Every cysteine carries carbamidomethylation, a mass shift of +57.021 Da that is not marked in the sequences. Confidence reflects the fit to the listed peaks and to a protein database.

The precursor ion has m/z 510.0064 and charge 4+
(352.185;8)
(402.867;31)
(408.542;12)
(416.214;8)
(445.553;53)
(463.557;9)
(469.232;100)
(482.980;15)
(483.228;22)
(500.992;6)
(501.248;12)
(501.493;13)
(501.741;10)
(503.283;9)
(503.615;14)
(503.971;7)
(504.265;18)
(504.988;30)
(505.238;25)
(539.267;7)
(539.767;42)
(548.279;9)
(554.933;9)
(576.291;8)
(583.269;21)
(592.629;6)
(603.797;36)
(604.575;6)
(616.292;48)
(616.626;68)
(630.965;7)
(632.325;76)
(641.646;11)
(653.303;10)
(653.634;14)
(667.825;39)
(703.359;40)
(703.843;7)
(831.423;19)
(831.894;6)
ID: DHENRLEALQQAQEIDK (99%)
Chemical formula: C84H137N27O32
Mass error: +2.1 ppm
Organism: Mus musculus
Neutral mass: 2035.996 Da
Order taken from the database: D1-A8
Matched peaks: 469.23 -> b12³⁺, 632.33 -> y5, 445.55 -> b11³⁺, 539.77 -> b9²⁺, 703.36 -> y6, 667.83 -> b11²⁺, 603.80 -> b10²⁺, 402.87 -> b10³⁺, 483.23 -> b8²⁺, 831.42 -> y7, 504.27 -> y4, 554.93 -> b14³⁺, 352.19 -> y6²⁺, 416.21 -> y7²⁺, 630.97 -> b16³⁺, 592.63 -> b15³⁺, 831.89 -> b14²⁺

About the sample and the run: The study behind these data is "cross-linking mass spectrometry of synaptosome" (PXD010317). Material from Mus musculus was analysed. The sample: run type: fraction series; strain: C57BL/6; material: hippocampus; extract: synaptosome fraction; treatment: DSSO cross-linking; fraction: SCX fraction 19. The peptides result from digestion with trypsin. Instrument: LTQ Orbitrap Elite; fragmentation: CID.